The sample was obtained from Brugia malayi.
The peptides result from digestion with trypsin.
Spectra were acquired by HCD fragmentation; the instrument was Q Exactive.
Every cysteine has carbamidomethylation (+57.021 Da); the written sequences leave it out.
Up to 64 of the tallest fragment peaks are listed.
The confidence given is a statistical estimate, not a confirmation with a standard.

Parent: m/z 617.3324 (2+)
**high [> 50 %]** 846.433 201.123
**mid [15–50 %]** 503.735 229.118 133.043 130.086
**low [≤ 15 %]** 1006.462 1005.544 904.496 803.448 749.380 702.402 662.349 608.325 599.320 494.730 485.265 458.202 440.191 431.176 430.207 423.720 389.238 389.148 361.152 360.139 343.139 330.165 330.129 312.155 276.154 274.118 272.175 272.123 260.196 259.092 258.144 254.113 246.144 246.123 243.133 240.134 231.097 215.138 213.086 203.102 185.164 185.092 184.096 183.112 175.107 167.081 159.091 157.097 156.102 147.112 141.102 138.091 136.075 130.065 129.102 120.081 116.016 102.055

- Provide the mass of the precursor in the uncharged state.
  1232.650 Da = 2 × (m/z − 1.00728).

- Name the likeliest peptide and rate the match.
  DLTTTEEALIK
Posterior probability: 99%

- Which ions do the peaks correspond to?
  102.055 [immonium E], 129.102 [y1-H2O], 130.086 [y1-NH3], 147.112 [y1], 201.123 [a2], 229.118 [b2], 260.196 [y2], 312.155 [b3-H2O], 330.129 [internal EEA], 330.165 [b3], 360.139 [internal TEE], 431.176 [internal TEEA], 608.325 [prec-H2O^2+], 702.402 [y6], 803.448 [y7], 904.496 [y8], 1005.544 [y9]
Probably mixed in: DLCPSSWIEK/2 at m/z 617.79, with 276.154 [y2], 389.148 [b3], 389.238 [y3], 662.349 [y5], 749.380 [y6], 846.433 [y7], 1006.462 [y8]